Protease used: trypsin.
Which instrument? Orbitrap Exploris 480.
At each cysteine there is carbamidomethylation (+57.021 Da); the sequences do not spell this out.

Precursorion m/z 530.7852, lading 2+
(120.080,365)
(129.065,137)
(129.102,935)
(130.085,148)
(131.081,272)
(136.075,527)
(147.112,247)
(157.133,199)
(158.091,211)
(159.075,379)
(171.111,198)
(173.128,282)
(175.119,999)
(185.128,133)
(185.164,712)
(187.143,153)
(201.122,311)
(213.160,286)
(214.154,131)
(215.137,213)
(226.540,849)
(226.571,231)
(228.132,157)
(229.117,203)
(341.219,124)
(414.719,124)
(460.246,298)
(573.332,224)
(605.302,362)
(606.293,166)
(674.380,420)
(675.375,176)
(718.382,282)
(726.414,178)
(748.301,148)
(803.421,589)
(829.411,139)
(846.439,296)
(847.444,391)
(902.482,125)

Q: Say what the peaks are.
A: 175.119 y1 | 460.246 y4 | 573.332 y5 | 674.380 y6 | 803.421 y7 | 902.482 y8 | 159.075 b2 | 158.091 y1-17 | 131.081 a2

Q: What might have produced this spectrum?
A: SAVETLSPTR [firm]